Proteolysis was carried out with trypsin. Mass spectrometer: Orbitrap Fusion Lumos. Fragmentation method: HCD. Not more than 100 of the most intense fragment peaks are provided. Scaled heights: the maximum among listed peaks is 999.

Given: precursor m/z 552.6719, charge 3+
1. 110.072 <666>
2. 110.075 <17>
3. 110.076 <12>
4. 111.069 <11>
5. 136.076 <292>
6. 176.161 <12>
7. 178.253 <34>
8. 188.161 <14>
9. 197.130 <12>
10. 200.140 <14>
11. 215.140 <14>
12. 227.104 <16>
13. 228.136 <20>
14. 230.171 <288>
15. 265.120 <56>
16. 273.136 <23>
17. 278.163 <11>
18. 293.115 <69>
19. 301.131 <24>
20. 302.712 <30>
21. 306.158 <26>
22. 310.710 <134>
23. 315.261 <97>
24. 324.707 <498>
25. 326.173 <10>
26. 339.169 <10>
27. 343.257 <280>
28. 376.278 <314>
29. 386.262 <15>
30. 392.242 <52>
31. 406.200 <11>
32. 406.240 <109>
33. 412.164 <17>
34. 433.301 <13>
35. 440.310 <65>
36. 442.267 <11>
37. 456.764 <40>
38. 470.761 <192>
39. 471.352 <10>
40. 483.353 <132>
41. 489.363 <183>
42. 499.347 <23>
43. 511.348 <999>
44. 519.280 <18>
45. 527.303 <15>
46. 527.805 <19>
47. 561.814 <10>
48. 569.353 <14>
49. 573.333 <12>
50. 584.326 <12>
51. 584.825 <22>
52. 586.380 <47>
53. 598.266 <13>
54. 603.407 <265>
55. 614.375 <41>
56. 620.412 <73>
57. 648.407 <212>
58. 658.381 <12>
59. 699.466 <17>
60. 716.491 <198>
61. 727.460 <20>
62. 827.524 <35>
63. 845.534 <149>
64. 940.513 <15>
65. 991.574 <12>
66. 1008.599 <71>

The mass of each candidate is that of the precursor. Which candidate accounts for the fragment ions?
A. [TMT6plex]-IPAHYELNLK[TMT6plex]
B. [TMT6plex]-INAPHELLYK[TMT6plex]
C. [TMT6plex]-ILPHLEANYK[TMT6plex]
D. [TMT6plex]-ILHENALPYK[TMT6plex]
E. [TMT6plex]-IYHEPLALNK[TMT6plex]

Answer A: [TMT6plex]-IPAHYELNLK[TMT6plex].

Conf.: very high, 99%
Peak labels: 110.072 H immonium, 136.076 Y immonium, 200.140 LN-CO internal, 228.136 LN internal, 230.171 whole tag, 265.120 YE-CO internal, 273.136 HY-CO internal, 293.115 YE internal, 301.131 HY internal, 306.158 PAH internal, 315.261 a1, 324.707 b4²⁺, 343.257 b1, 376.278 y1, 406.200 YEL internal, 406.240 b5²⁺, 440.310 b2, 470.761 b6²⁺, 471.352 y2-H2O, 483.353 a3, 489.363 y2, 511.348 b3, 527.303 b7²⁺, 527.805 b7²⁺ iso1, 573.333 y7²⁺, 584.326 b8²⁺, 586.380 y3-NH3, 598.266 PAHYE internal, 603.407 y3, 620.412 a4, 648.407 b4, 699.466 y4-NH3, 716.491 y4, 827.524 y5-H2O, 845.534 y5, 940.513 b6, 991.574 y6-NH3, 1008.599 y6